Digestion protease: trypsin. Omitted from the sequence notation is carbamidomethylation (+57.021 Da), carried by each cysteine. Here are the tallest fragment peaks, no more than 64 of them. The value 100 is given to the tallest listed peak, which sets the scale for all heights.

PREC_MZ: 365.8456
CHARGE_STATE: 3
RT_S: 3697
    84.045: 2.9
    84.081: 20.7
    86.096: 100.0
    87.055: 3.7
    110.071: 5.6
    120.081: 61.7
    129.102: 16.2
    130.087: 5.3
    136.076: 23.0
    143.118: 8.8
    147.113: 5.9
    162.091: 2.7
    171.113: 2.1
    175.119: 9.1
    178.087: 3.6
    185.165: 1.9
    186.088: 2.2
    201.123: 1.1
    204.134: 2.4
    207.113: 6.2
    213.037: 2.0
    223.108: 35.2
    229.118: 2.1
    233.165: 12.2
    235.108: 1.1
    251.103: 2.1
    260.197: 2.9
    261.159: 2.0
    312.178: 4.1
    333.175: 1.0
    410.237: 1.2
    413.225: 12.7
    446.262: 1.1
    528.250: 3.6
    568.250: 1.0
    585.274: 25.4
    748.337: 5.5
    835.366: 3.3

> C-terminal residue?
R, arginine.

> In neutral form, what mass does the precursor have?
1094.515 Da [(m/z − 1.00728) × 3].

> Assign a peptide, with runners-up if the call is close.
LFSYGDTHR
Match confidence: 0.99
Competing matches: none

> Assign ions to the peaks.
86.096,imm(L/I)
120.081,imm(F)
223.108,int(SY-CO)
585.274,y5
136.076,imm(Y)
413.225,y3
233.165,a2
175.119,y1
207.113,int(FS-CO)
110.071,imm(H)
748.337,y6
312.178,y2
528.250,y4
835.366,y7
251.103,int(SY)
261.159,b2
235.108,int(FS)
568.250,y5-NH3

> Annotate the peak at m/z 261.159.
m/z 261.159 = b2; the first 2 residues (LF), charge 1+.

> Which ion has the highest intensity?
m/z 86.096 is due to imm(L/I), that is, the immonium ion of leucine or isoleucine.